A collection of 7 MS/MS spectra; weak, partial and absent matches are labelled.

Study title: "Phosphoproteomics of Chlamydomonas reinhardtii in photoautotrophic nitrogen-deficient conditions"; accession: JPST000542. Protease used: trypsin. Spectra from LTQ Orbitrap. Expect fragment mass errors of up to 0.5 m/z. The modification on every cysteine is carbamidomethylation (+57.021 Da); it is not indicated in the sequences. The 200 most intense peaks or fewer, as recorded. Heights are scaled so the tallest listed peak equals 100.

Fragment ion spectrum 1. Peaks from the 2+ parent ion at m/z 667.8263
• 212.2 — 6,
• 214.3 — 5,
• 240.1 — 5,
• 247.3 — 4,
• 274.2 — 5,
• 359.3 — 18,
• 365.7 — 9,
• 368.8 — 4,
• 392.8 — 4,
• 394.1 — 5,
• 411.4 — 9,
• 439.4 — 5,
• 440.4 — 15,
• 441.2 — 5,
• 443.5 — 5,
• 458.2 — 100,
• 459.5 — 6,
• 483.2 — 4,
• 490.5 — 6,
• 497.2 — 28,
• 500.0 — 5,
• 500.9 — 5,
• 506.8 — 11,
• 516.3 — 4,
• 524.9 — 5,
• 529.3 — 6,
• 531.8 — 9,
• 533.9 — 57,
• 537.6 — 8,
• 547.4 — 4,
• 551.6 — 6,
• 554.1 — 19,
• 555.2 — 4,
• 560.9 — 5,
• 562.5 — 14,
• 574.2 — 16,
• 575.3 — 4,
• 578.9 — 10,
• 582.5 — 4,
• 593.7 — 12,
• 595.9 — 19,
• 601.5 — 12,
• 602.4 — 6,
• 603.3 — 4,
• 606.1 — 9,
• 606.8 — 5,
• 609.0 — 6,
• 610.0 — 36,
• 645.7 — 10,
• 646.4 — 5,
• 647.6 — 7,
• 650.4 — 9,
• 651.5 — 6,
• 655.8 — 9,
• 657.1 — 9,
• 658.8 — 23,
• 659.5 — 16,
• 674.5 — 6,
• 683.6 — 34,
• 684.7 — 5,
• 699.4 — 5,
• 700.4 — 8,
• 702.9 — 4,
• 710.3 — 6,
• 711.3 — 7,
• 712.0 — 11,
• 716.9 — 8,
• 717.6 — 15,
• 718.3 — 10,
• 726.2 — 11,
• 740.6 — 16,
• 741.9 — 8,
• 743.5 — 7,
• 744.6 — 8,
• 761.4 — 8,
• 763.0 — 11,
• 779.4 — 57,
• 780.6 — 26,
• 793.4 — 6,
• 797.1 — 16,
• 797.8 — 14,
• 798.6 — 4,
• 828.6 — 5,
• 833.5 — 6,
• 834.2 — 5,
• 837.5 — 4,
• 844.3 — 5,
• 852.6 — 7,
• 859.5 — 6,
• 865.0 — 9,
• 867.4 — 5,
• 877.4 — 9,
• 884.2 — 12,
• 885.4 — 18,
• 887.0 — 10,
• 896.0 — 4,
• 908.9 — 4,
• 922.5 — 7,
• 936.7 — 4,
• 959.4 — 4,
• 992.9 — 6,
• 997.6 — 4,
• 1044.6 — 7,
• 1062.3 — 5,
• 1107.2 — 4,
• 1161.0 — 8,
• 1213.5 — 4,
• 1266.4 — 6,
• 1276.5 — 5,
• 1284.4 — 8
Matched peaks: y2 274.2, y4 458.2, y5 529.3, y7 683.6, y8 740.6, y11 997.6, b10 877.4, y12-H3PO4++ 533.9, y13-H3PO4++ 562.5, b3-H3PO4 240.1, b6-H3PO4 497.2, b10-H3PO4 779.4, b10-H2O 859.5, b5-H3PO4 or y4-H2O 440.4, p-H2O++ 658.8, y7 13C 684.7
ID: LGS(ph)LSGGPGAPSVR, favoured, 80% / LGSLS(ph)GGPGAPSVR, outside chance, 20%
These differ only in where the modification sits.

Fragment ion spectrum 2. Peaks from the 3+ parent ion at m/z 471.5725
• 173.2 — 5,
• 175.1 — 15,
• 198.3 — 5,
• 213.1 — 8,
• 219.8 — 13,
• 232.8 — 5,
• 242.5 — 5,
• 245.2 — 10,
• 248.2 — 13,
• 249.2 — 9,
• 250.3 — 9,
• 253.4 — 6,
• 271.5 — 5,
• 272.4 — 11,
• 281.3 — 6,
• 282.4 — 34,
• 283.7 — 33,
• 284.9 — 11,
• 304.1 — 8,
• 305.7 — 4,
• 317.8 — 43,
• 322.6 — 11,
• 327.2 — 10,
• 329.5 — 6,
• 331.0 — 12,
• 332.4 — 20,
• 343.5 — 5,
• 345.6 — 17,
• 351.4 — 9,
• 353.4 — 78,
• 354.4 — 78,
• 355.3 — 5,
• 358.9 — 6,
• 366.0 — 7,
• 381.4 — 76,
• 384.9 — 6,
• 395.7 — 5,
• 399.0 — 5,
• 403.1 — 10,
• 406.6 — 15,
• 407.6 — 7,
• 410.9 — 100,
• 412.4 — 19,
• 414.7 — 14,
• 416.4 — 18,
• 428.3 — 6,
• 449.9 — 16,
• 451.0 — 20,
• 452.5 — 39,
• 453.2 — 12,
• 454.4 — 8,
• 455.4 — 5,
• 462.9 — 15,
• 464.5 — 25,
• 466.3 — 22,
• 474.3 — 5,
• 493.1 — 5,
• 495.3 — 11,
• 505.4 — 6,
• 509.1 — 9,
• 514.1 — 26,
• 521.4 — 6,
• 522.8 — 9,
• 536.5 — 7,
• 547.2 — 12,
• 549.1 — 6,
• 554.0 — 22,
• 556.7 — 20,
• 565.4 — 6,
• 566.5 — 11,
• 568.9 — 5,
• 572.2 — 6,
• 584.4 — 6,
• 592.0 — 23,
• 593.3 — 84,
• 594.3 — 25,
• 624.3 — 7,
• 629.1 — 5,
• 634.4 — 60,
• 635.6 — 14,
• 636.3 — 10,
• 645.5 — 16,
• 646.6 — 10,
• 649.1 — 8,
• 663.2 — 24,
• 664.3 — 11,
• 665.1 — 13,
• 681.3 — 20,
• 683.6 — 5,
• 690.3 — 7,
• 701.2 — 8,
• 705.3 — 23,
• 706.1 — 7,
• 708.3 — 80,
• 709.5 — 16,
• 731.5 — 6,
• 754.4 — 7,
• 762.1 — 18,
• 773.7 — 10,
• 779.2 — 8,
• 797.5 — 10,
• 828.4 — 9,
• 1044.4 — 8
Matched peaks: y1 175.1, y5 593.3, y6 708.3, y11++ 572.2, b4 466.3, b5++ 282.4, b6 634.4, b6++ 317.8, b7++ 353.4, b8++ 410.9, b10 1044.4, y4-H3PO4++ 219.8, y5-H3PO4 495.3, y6-H3PO4++ 305.7, y7-H3PO4 681.3, y5 13C 594.3, y6 13C 709.5
ID: LRPVPAADGS(ph)PPR, secure, 99%
Modifications: phosphorylation on S10; Formula: C58H98N19O20P; Calculated monoisotopic mass: 1411.6973 Da; Error: -1.2 ppm; Intensity explained: 37%; Bond coverage: 8 of 12

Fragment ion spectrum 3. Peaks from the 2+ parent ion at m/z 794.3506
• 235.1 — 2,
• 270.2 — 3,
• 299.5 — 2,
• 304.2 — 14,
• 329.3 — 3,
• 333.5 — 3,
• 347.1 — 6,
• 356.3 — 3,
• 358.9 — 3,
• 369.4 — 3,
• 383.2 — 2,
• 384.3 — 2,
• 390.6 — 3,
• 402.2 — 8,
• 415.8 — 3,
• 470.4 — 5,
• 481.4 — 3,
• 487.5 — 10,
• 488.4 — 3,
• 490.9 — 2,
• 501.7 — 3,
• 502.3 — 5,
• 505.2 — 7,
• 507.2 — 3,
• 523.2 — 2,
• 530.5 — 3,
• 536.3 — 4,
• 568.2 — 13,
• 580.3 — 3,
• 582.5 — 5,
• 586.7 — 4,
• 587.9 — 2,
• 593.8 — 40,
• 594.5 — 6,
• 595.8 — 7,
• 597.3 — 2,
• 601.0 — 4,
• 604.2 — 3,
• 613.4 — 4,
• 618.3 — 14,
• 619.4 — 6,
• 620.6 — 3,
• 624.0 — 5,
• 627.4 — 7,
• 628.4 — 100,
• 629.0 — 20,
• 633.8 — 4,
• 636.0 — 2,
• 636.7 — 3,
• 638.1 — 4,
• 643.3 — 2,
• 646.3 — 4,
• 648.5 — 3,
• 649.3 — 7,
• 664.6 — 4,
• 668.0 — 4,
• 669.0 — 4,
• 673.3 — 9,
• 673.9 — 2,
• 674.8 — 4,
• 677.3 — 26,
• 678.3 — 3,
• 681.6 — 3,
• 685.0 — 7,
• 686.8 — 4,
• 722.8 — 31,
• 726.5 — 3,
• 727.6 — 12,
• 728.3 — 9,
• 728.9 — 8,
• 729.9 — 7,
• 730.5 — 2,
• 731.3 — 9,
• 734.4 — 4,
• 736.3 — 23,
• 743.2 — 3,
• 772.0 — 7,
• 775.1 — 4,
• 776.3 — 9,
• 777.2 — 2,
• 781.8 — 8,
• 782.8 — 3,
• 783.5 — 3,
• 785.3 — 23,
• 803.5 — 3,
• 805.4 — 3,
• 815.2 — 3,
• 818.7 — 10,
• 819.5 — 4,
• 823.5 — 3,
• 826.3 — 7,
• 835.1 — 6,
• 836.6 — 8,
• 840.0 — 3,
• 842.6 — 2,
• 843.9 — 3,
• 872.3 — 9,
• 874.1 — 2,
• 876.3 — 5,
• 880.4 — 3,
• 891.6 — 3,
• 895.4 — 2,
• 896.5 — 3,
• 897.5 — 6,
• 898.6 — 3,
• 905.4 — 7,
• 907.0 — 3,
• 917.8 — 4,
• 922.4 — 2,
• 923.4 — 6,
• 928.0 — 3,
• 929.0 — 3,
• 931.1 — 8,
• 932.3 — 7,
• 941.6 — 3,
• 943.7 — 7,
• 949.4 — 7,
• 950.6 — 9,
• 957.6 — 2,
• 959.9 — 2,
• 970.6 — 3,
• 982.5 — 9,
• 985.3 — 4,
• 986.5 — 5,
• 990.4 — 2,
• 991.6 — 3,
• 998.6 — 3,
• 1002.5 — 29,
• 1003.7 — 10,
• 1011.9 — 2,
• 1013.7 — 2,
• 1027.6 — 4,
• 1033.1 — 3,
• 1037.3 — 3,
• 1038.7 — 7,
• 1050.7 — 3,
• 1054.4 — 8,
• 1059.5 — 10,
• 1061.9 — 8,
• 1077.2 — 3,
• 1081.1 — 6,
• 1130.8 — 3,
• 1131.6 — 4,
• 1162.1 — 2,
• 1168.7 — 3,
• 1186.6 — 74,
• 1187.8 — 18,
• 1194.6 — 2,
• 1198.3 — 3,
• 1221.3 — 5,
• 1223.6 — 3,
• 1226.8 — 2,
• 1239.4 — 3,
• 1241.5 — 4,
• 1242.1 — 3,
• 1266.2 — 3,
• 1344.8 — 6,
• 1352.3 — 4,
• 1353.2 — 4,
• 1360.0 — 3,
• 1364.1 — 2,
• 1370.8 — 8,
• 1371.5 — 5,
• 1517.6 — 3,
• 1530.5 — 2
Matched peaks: y3 347.1, y5 505.2, y6 618.3, y8 818.7, y9 905.4, y10 1002.5, y12 1186.6, y12++ 593.8, y13++ 677.3, b2 235.1, b3 402.2, b12 1241.5, y13-H3PO4++ 628.4, b3-H3PO4 304.2, b5-H2O 568.2, b8-H3PO4 743.2, b9-H3PO4 872.3, p-H2O++ 785.3, y6 13C 619.4, y10 13C 1003.7, y12 13C 1187.8
ID: SFS(ph)PSPSAELSAEAK, probable, 95%
Modifications: phosphorylation on S3; Formula: C65H103N16O28P; Calculated monoisotopic mass: 1586.6865 Da; Error: +0.1 ppm; Intensity explained: 39%; Bond coverage: 8 of 14

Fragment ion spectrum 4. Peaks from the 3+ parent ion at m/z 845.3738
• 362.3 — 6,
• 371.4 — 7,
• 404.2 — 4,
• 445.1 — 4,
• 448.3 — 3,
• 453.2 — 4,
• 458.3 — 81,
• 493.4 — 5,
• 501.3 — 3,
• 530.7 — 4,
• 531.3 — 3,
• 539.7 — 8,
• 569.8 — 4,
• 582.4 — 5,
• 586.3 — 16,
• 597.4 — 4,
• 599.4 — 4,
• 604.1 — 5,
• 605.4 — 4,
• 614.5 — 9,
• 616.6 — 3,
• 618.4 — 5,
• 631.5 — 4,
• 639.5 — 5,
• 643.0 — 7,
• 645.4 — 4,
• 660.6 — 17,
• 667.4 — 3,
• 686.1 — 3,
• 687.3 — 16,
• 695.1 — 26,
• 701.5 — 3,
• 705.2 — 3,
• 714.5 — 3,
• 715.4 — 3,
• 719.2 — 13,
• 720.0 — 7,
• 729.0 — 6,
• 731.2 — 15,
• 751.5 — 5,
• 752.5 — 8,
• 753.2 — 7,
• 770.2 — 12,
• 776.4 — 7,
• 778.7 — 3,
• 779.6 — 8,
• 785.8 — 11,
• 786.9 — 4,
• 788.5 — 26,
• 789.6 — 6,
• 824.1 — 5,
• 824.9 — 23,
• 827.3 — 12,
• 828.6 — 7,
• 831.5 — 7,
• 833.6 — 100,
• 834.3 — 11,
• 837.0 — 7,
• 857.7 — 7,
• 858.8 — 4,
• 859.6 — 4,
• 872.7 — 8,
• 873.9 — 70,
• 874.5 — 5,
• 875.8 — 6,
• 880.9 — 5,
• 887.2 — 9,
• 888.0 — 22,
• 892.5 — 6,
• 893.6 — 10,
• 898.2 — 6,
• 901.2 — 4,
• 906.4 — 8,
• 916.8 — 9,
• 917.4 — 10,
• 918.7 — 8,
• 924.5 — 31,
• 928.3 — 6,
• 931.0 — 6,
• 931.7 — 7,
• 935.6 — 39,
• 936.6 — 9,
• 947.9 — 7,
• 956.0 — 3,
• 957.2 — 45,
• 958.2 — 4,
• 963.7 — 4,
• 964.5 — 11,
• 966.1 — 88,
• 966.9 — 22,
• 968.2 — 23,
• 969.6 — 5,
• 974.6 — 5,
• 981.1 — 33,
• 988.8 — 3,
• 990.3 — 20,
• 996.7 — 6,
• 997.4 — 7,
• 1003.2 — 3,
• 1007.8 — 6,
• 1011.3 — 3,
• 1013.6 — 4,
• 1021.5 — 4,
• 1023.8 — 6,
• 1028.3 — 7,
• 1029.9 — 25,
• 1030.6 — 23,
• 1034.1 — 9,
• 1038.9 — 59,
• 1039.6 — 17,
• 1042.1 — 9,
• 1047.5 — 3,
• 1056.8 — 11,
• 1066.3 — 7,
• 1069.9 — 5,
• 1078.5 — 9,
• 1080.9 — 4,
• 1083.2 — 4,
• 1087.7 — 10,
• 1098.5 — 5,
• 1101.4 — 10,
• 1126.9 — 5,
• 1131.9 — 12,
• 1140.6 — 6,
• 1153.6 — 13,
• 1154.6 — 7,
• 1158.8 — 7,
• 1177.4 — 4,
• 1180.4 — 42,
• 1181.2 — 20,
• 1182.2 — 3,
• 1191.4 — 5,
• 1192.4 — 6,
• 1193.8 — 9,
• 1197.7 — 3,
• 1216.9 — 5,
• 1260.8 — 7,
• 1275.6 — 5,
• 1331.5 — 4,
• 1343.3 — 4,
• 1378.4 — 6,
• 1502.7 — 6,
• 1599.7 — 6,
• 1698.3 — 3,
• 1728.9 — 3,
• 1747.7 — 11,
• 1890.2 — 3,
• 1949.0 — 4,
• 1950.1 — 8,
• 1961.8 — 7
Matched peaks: y3 458.3, y4 586.3, y5 687.3, y6 788.5, y7 935.6, y11++ 729.0, y13++ 785.8, y15++ 916.8, y16++ 981.1, b8 964.5, b9 1021.5, b10 1078.5, b10++ 539.7, b12++ 660.6, b14 1599.7, b15++ 873.9, b16++ 924.5, b18++ 1038.9, b19++ 1087.7, b20++ 1180.4, y8-H2O 1030.6, y19-H2O++ 1153.6, b13-H3PO4++ 695.1, b15-H3PO4++ 824.9, b17-H2O++ 966.1, b18-H3PO4++ 990.3, b18-H2O++ 1029.9, b20-H3PO4++ 1131.9, y6 13C 789.6, y7 13C 936.6
ID: LPDTM(ox)QDM(ox)GGIQS(ph)IFTTQPWR, secure, 99%
Modifications: oxidation on M5, oxidation on M8 and phosphorylation on S13; Formula: C106H165N28O38PS2; Calculated monoisotopic mass: 2533.1019 Da; Error: -0.9 ppm; Intensity explained: 45%; Bond coverage: 13 of 20

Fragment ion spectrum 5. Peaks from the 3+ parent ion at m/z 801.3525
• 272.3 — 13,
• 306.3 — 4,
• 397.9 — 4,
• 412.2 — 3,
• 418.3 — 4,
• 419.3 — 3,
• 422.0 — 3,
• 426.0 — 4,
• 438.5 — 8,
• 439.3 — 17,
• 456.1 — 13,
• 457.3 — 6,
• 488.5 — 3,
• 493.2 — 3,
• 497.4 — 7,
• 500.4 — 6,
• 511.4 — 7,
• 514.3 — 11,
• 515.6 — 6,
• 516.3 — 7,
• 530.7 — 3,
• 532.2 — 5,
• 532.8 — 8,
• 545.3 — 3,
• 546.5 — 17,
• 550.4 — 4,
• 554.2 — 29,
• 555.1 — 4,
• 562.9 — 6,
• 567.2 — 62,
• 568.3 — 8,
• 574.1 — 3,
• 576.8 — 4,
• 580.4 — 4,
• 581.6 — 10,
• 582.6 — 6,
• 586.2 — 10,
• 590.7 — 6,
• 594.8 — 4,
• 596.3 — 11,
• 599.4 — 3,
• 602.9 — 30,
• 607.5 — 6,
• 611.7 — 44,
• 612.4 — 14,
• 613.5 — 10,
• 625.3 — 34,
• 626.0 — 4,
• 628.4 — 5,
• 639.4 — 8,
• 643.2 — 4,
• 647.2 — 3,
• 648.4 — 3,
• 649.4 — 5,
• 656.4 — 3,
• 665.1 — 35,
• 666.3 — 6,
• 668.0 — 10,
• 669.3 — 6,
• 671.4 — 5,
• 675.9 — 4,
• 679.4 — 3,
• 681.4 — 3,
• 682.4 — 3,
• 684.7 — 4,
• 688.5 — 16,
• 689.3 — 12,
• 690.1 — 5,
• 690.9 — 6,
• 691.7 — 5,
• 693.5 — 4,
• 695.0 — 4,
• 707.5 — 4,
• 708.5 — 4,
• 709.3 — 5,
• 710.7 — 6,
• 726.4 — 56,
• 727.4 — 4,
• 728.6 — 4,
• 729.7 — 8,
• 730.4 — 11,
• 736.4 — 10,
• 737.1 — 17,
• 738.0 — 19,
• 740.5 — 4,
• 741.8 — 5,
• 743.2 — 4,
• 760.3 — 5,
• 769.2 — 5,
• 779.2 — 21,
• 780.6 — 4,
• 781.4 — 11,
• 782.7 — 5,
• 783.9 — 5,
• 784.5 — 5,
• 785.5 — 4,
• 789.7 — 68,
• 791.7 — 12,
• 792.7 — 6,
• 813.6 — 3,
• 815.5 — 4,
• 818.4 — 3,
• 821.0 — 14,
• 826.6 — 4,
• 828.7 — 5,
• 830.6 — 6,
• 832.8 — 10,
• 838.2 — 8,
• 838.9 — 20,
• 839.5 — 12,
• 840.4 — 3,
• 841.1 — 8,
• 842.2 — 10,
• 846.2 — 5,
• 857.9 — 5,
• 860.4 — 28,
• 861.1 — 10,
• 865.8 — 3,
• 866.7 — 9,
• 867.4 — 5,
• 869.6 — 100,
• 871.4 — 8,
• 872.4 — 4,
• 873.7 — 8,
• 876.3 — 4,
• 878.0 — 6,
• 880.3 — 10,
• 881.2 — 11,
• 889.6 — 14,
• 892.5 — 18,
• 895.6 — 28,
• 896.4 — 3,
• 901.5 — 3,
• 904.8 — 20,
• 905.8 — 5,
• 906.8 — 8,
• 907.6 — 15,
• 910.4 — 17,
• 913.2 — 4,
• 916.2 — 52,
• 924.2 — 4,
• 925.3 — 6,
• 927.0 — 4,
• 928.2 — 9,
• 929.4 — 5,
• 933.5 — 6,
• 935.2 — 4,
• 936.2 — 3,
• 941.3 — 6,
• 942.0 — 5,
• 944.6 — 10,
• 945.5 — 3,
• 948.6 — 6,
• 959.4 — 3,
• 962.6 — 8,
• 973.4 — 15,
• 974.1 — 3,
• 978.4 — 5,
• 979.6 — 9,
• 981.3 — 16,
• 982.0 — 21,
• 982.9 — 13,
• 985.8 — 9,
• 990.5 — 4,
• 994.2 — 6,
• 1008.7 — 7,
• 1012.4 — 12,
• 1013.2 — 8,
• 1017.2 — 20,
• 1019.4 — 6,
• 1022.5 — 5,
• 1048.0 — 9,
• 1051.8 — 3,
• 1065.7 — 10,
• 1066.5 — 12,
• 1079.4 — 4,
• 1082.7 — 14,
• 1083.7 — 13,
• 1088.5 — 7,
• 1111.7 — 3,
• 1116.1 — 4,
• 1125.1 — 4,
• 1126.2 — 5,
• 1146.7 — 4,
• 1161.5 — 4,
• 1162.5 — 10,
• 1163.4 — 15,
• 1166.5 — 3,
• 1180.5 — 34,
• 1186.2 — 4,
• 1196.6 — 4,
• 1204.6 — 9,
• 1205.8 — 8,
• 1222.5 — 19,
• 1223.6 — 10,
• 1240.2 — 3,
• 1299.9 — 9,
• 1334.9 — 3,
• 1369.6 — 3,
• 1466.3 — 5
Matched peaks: y2 272.3, y4 554.2, y5 625.3, y6 726.4, y8 910.4, y12 1222.5, y12++ 611.7, y16++ 821.0, y17++ 869.6, b7 665.1, b10 1022.5, b12 1180.5, b13++ 639.4, b14++ 668.0, b18++ 838.9, b19++ 889.6, y6-H3PO4 628.4, b7-H3PO4 567.2, b12-H2O 1162.5, b16-H2O++ 738.0, b18-H3PO4++ 789.7, b20-H2O++ 916.2, b22-H3PO4++ 1017.2, b23-H3PO4++ 1065.7, y3 or b5-H3PO4 439.3, y4-H3PO4 or y8++ 456.1, y4 13C 555.1, b7-H3PO4 13C 568.3, y6 13C 727.4, y12 13C 1223.6
ID: VGS(ph)VNGAPLM(ox)SAPGSALATADS(ph)PR, probable, 85% / VGSVNGAPLM(ox)S(ph)APGSALATADS(ph)PR, outside chance, 15%
These differ only in where the modification sits.
Modifications: phosphorylation on S3, oxidation on M10 and phosphorylation on S22; Formula: C93H158N28O40P2S; Calculated monoisotopic mass: 2401.0386 Da; Error: -1.2 ppm; Intensity explained: 39%; Bond coverage: 11 of 23

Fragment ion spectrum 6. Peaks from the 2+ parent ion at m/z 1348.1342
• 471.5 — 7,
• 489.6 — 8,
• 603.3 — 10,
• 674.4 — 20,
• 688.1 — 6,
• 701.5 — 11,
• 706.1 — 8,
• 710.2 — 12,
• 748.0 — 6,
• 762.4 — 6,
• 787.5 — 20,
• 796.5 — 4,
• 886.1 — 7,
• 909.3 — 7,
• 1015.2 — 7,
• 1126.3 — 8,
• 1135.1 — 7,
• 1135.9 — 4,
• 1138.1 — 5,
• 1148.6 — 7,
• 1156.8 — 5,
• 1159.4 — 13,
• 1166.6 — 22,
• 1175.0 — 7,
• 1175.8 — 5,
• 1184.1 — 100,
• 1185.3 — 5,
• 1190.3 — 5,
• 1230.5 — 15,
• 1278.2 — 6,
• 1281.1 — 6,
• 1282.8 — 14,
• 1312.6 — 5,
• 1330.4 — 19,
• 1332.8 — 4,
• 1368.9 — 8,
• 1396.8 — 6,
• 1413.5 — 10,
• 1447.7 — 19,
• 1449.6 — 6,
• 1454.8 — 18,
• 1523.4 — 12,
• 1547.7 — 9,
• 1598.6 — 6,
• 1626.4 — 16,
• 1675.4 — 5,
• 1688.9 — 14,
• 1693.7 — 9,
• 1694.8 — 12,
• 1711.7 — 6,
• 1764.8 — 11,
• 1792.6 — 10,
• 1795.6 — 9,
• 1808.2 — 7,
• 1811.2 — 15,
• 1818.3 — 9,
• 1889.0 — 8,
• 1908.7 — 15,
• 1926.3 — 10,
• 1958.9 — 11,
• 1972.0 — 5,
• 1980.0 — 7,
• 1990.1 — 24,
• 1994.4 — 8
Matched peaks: y5 603.3, y6 674.4, y7 787.5, y10 1148.6, y12 1332.8, y13 1447.7, y15 1688.9, y17 1889.0, y18 1990.1, y21++ 1184.1, b6 706.1, b14 1547.7, b15 1694.8, b17 1908.7, y4-H2O 471.5, y18-H2O 1972.0, y21-H3PO4++ 1135.1, y23-H2O++ 1282.8, b9-H3PO4 909.3, b11-H2O 1230.5, b14-H3PO4 1449.6, b16-H3PO4 1711.7, b16-NH3 1792.6
ID: (ac)-ASQPS(ph)ITAEQIDALM(ox)DVLANSINR, favoured, 65% / (ac)-AS(ph)QPSITAEQIDALM(ox)DVLANSINR, outside chance, 20% / (ac)-ASQPSIT(ph)AEQIDALM(ox)DVLANSINR, outside chance, 15%
These differ only in where the modification sits.

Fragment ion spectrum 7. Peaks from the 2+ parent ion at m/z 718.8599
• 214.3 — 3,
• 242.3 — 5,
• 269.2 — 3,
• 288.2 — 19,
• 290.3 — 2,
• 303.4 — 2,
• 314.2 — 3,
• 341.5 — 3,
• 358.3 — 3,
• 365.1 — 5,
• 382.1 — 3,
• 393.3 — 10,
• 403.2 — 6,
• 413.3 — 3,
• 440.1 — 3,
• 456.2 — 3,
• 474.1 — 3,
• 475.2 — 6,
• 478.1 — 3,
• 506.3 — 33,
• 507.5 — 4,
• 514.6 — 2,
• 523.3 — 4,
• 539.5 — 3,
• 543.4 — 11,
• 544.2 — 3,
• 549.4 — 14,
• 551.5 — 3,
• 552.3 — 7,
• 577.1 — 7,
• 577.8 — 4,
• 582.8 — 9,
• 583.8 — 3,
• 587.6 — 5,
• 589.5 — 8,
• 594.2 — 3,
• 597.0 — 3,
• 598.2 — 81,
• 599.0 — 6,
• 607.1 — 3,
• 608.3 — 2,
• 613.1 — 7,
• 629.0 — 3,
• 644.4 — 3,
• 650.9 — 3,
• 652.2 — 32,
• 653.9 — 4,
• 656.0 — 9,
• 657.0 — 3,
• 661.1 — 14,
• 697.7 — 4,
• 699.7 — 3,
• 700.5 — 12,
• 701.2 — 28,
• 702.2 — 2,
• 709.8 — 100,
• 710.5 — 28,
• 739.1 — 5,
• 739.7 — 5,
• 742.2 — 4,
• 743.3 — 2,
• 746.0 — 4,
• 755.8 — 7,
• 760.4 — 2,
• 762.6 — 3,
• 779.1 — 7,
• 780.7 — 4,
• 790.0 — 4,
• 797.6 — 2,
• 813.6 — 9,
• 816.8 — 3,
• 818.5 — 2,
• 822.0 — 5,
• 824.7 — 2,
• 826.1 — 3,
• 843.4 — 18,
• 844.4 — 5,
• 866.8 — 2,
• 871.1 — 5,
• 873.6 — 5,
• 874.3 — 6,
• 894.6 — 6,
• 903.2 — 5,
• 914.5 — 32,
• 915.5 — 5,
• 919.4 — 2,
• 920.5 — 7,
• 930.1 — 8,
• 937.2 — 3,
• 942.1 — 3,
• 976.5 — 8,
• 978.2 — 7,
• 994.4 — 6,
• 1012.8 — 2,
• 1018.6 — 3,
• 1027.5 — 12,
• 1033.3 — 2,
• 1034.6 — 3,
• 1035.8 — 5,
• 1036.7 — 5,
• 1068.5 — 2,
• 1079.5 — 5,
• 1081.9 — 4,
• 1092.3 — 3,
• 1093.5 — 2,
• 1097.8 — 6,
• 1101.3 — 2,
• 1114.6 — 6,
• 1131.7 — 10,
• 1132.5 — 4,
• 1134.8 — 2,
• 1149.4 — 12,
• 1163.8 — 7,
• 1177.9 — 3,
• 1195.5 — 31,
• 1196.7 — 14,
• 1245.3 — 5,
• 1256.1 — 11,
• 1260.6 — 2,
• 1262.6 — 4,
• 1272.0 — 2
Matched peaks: y2 288.2, y3 403.2, y7 843.4, y8 914.5, y9 1027.5, y11 1195.5, y11++ 598.2, b2 242.3, b5 523.3, b10 1034.6, b11 1149.4, b12 1262.6, y5-H3PO4 543.4, y6-H3PO4 644.4, y11-H3PO4++ 549.4, b4-NH3 393.3, b5-NH3 506.3, b11-H2O 1131.7, p-H2O++ 709.8, b5-NH3 13C 507.5, y5-H3PO4 13C 544.2, y7 13C 844.4, y8 13C 915.5
ID: QLPALATTS(ph)ADIR, favoured, 65% / QLPALATT(ph)SADIR, outside chance, 30%
These differ only in where the modification sits.